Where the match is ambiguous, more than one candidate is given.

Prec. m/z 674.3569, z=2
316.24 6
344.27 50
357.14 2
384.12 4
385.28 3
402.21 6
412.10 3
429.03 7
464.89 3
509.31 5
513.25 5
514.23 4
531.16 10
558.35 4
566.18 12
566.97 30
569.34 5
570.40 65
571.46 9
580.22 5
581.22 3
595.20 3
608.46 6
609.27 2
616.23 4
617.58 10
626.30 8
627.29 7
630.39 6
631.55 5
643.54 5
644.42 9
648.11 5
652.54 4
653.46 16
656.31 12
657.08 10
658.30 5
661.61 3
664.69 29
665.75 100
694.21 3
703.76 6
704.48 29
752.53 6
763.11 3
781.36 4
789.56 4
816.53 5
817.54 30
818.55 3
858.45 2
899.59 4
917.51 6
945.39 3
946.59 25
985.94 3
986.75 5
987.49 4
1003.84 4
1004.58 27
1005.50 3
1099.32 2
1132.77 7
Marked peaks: y2 +YR[+6.0201] = 344.27, y4 +PE = 570.40, y5 +K[+6.0201] = 704.48, y6 +L = 817.54, y7 +E = 946.59, y8 +W = 1132.77, y8++ = 566.97, y9++ +T = 617.58, b3 +NTW = 402.21, b4 +E = 531.16, b5 +L = 644.42, b8 +K[+6.0201]PE = 1004.58, b4-H2O = 513.25, b5-H2O = 626.30, b7-NH3 = 858.45, b8-NH3 = 987.49, p-H2O++ = 665.75, y4 M+1 = 571.46, y6 M+1 = 818.55, b8 M+1 = 1005.50
Top hit: NTWELK[+6.0201]PEYR[+6.0201]
Match probability: 0.99
Mods: a heavy SILAC label on K6 and a heavy SILAC label on R10; Elemental formula: C49[13C]12H90N16O18; Calculated mass: 1346.7022 Da; Error: -2.2 ppm; Explained intensity: 64%; Bond coverage: 7 of 9; Neutral mass: 1346.699 Da; Residues the ladder does not order: P7-E8, Y9-R10

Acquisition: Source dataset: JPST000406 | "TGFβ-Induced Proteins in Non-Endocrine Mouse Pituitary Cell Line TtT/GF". Biological source: Mus musculus. Sample conditions: strain: TtT/GF; material: cultured cells; silac mix: vehicle (light) and TGFβ (heavy); fraction: fraction 9. Digestion protease: trypsin. The instrument was LTQ Orbitrap. Fragment tolerance: 0.5 m/z.